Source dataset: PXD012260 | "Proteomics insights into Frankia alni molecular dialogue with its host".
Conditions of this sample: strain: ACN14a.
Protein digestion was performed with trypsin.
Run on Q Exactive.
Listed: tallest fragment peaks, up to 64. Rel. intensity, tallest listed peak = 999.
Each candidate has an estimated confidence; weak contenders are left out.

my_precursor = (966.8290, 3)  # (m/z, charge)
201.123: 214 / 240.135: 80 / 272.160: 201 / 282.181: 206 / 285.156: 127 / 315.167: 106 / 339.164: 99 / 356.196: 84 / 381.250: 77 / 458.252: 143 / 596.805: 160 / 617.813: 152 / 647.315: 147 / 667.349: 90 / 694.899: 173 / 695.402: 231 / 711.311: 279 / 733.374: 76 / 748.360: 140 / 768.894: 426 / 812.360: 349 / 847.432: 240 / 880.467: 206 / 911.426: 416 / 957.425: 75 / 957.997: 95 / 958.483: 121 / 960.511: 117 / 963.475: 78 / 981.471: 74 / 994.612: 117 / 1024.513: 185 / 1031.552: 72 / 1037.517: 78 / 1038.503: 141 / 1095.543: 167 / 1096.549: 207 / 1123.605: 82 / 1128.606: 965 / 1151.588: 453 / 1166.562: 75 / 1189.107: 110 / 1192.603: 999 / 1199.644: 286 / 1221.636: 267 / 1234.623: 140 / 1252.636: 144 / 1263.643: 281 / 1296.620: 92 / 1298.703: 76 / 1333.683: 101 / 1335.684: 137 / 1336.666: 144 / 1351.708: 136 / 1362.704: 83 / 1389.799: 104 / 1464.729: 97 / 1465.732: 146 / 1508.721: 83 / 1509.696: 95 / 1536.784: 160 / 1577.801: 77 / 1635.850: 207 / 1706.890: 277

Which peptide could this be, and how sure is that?
TVAVEWASHGITVNAVAPAIVTPM(+15.99)YER - 0.99

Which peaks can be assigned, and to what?
- 201.123: b2+
- 240.135: internal APA
- 272.160: b3+
- 282.181: internal PAI
- 285.156: internal VNA
- 315.167: internal TVN
- 381.250: internal PAIV
- 596.805: y10++
- 617.813: b12-H2O++
- 647.315: y5-CH4SO+
- 667.349: b13-H2O++
- 711.311: y5+
- 733.374: b14++
- 748.360: y6-CH4SO+
- 768.894: b15++
- 812.360: y6+
- 847.432: y7-CH4SO+
- 911.426: y7+
- 960.511: y8-CH4SO+
- 963.475: b9-H2O+
- 981.471: b9+
- 1024.513: y8+
- 1031.552: y9-CH4SO+
- 1038.503: b10+
- 1095.543: y9+
- 1096.549: y9+ isotope
- 1128.606: y10-CH4SO+
- 1151.588: b11+
- 1192.603: y10+
- 1199.644: y11-CH4SO+
- 1234.623: b12-H2O+
- 1252.636: b12+
- 1263.643: y11+
- 1298.703: y12-CH4SO+
- 1333.683: b13-H2O+
- 1351.708: b13+
- 1362.704: y12+
- 1465.732: b14+
- 1536.784: b15+
- 1635.850: b16+
- 1706.890: b17+

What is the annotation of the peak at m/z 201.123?
The peak at m/z 201.123 belongs to b2+, i.e. the first 2 residues (TV), charge 1+.